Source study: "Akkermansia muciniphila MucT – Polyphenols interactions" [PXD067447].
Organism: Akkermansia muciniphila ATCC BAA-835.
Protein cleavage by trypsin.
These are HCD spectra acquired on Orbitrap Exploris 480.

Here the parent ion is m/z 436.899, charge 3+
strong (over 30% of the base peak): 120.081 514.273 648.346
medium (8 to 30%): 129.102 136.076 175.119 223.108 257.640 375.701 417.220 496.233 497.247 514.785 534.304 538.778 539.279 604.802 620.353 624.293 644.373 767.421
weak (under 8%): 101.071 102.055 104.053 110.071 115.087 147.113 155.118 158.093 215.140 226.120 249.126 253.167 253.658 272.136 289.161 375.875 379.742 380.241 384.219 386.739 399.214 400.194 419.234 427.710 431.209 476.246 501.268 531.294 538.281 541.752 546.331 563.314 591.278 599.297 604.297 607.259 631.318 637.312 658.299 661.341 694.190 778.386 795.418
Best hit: IRTYNFPQNR (confident, 99%)
Formula: C58H89N19O16
Theoretical neutral mass: 1307.6735 Da
Matched intensity: 60%
Protein: Peptide chain release factor 1 (prfA, B2UL99)
Precursor neutral mass: 1307.675 Da
Marked peaks: 101.071 -> imm. Q, 120.081 -> imm. F, 136.076 -> imm. Y, 158.093 -> y1-NH3, 175.119 -> y1, 226.120 -> PQ internal, 249.126 -> y4-NH3++, 253.167 -> b2-NH3, 257.640 -> y4++, 272.136 -> y2-NH3, 289.161 -> y2, 400.194 -> y3-NH3, 417.220 -> y3, 497.247 -> y4-NH3, 514.273 -> y4, 534.304 -> b4, 620.353 -> a5, 631.318 -> b5-NH3, 648.346 -> b5, 661.341 -> y5, 767.421 -> a6, 778.386 -> b6-NH3, 795.418 -> b6